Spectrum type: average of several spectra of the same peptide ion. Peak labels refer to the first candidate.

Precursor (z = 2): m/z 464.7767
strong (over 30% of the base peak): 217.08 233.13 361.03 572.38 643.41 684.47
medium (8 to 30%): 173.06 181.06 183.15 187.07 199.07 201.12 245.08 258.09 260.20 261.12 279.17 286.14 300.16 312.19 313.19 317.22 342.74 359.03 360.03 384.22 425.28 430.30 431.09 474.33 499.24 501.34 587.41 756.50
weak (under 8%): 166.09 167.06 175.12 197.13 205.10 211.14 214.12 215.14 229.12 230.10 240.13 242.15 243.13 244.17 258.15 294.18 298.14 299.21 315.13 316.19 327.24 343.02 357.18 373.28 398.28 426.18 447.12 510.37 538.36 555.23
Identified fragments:
y2	260.20
y3	317.22
y4	430.30
y5	501.34
y6	572.38
y7	643.41
y8	756.50
b2	173.06
b3	286.14
b4	357.18
y3-H2O	299.21
a3	258.15
internal AAA	214.12
internal AIG	242.15
internal DIA	300.16
internal AAIG	313.19
Candidate sequences:
* GDIAAAIGLK (99%)
Elemental formula: C41H73N11O13; Calculated mass: 927.5389 Da; Intensity explained: 36%; Backbone bonds with an ion: 7 of 9

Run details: Sample: Escherichia coli. The method of fragmentation was HCD.